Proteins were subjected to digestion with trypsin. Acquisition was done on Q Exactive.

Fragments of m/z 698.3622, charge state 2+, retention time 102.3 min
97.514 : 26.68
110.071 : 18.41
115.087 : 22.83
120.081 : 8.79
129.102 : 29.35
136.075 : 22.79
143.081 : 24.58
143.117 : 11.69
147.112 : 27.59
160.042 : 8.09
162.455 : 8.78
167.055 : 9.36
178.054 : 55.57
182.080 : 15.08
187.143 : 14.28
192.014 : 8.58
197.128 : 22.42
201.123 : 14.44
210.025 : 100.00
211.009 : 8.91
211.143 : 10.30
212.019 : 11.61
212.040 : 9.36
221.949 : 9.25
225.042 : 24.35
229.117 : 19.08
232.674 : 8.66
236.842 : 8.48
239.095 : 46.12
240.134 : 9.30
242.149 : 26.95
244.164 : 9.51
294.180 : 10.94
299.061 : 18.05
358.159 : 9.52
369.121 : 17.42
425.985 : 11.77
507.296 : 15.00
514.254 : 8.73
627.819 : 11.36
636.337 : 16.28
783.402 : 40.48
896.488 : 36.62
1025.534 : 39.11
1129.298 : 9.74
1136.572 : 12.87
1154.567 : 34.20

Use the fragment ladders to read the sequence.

The precursor sits at m/z 698.3622 with charge 2+, so the neutral mass is 1394.710 Da.

y series from the C-terminal end, starting value H2O + H+ (19.018):
y1 147.112: +128.094 = K
y 507.296: +360.184 = an open gap
y 636.337: +129.041 = E
y 783.402: +147.065 = F
y 896.488: +113.086 = L/I
y 1025.534: +129.046 = E
y 1154.567: +129.033 = E
From the final y ion to the whole peptide (MH+): 241.15 = perhaps L/I + Q (order unknown)

For the b series, read from the N-terminus and start from a proton (1.007):
b2 143.081: +142.074 = a mass that would fit A + A
b3 242.149: +99.068 = V

Combined: <gap 142.074>VEELFE<gap 360.184>K. These steps give only the mass of each gap. I and L are not distinguished.

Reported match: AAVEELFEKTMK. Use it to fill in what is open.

142.074: AA, 142.074 by calculation
360.184: KTM, 360.183 by calculation
Its calculated mass is 1394.712 Da, and the precursor gives 1394.710.

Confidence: 99%
Annotation:
ion	m/z
a2	115.09
F immonium	120.08
y1-H2O	129.10
b2	143.08
y1	147.11
b3	242.15
internal-VEE	358.16
y4	507.30
y5	636.34
y6	783.40
y7	896.49
y8	1025.53
y9-H2O	1136.57
y9	1154.57